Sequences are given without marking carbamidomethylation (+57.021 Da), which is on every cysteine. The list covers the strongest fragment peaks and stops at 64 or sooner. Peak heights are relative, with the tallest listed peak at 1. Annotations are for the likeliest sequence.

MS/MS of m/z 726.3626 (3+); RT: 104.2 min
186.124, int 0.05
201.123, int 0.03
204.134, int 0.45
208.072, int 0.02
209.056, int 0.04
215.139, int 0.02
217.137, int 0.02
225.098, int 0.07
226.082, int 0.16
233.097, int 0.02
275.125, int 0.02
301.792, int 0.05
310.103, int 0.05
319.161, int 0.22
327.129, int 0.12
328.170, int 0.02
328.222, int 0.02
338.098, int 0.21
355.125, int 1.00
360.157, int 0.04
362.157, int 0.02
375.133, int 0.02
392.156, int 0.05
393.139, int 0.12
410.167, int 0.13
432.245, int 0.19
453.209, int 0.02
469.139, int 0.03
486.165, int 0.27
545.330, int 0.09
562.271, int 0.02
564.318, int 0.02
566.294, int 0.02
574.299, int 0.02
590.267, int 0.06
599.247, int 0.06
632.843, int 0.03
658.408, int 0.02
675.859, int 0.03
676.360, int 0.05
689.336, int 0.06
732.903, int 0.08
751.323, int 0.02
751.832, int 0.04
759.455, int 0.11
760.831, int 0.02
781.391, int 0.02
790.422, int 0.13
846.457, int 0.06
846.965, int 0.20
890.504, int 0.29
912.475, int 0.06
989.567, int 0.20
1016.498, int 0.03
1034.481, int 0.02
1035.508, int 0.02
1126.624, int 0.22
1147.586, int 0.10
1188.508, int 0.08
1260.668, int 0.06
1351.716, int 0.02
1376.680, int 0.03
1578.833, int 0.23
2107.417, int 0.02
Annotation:
186.124  y2-H2O
201.123  int IS
204.134  y2
208.072  b2-H2O
209.056  b2-NH3
215.139  int TL
225.098  int SH
226.082  b2
233.097  int MT
275.125  int HH
319.161  y3
327.129  a3
328.222  int TLL
338.098  b3-NH3
355.125  b3
360.157  int MLD
362.157  int SHH
375.133  int NEM
432.245  y4
453.209  int DISH
469.139  b4-NH3
486.165  b4
545.330  y5
599.247  b5
658.408  y6
675.859  y12++
751.323  b13-H2O++
751.832  b13-NH3++
759.455  y7
846.457  y15++
890.504  y8
989.567  y9
1126.624  y10
1188.508  b10
1578.833  y14
Possible identities:
* [-17.0265]-QNEMLDISHHVMTLLLDGK: 0.99
Modifications: cyclisation to pyroglutamate on the N-terminus | Molecular formula: C94H153N25O30S2 | Calculated monoisotopic mass: 2176.0657 Da | Error: +0.1 ppm | Intensity explained: 75% | Bond coverage: 14 of 18 | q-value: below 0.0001 | Protein's organism: Sordaria macrospora | Residues the ladder does not order: Q1-N2, D6-I7, S8-H9, G18-K19

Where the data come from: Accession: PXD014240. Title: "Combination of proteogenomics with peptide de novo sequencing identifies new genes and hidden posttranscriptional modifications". Sample source (organism): Sordaria macrospora. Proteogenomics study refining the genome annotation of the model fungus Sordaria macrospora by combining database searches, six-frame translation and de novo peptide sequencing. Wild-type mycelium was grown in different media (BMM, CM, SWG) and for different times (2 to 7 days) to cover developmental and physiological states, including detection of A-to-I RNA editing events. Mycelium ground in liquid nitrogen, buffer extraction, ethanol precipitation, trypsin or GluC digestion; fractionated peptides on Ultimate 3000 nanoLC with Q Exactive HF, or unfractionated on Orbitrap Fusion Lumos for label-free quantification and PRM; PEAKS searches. Recorded for this sample: strain: R19027 (wild type); genotype: wild type; genome: PRJNA391581; material: mycelium; time: 7 days; medium: BMM liquid medium; method: trypsin digestion, pH 8. Digestion of the proteins employed trypsin.